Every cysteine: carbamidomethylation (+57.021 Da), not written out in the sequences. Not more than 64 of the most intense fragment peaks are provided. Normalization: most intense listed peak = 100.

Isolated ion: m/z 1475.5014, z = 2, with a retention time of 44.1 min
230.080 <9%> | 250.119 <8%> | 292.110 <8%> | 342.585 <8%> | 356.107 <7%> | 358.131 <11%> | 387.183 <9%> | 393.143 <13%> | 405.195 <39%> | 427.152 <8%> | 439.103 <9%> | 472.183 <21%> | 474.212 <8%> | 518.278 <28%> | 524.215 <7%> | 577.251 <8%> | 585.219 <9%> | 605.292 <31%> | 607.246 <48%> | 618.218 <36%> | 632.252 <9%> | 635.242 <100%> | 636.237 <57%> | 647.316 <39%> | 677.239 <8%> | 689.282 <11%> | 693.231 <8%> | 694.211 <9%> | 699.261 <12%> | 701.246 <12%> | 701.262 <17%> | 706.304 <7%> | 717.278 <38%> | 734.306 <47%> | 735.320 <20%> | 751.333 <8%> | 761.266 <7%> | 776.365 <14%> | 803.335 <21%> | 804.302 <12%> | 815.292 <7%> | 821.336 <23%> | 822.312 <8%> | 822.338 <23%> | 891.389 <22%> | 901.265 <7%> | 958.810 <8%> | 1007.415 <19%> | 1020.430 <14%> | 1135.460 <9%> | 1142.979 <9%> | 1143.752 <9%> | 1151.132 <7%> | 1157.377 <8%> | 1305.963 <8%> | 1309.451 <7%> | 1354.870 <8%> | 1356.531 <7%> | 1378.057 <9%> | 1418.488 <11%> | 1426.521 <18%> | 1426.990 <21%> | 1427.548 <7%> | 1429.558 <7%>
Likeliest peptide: NQDNYVSWS[+79.9663]DS[+79.9663]EDDDEDEEIEEK
P(correct): 98%
Modified residues: phosphorylation on S9 and phosphorylation on S11 | Formula: C113H162N28O61P2 | Precursor error: -0.9 ppm | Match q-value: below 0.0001 | Species: Homo sapiens | Residues whose order the peaks leave open: Q2-D3, S9-D14, E21-K23
Fragment matches:
635.242: b5+
607.246: a5+
734.306: b6+
647.316: y5+
405.195: y3+
717.278: b6-NH3+
618.218: b5-NH3+
518.278: y4+
822.338: b7+ iso1
821.336: b7+
891.389: y7+
803.335: b7-H2O+
472.183: b4+
1007.415: b8+
1426.521: parent-H3PO4++
776.365: y6+
1020.430: y8+
804.302: b7-NH3+
1418.488: y22++
358.131: b3+
387.183: y3-H2O+
1135.460: y9+
1157.377: b9-NH3+

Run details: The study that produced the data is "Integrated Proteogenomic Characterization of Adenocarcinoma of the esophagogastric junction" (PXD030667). This sample is of Homo sapiens origin. Protease used: trypsin. The mass spectrometer was autoflex.